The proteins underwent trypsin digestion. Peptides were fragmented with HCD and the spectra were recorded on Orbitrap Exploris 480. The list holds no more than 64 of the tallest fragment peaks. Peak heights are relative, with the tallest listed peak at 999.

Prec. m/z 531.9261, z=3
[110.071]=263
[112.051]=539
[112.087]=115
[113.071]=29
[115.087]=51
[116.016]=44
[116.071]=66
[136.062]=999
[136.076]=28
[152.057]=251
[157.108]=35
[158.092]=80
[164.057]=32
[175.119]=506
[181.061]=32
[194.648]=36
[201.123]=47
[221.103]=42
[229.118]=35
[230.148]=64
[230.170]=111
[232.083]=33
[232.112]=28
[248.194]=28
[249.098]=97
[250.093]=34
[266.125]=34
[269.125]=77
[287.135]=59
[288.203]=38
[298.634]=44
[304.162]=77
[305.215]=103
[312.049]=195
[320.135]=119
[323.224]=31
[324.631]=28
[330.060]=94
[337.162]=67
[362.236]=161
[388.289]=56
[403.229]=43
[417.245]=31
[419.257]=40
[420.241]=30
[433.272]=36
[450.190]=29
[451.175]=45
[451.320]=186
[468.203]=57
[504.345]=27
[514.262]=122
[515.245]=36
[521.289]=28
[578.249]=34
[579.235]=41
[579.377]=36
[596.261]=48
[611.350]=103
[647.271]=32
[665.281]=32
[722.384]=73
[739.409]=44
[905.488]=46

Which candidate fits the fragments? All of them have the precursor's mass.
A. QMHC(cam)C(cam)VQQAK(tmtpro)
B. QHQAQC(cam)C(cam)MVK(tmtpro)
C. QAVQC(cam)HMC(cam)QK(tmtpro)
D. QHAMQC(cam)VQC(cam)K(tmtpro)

Option D.

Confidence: very strong, 99%
Fragment ions: 110.071 Imm-H, 249.098 b2-17, 266.125 b2, 298.634 b5^2, 305.215 intact tag, 320.135 b3-17, 337.162 b3, 450.190 b4-18, 451.175 b4-17, 451.320 y1, 468.203 b4, 578.249 b5-18, 579.235 b5-17, 596.261 b5, 611.350 y2, 722.384 y3-17, 739.409 y3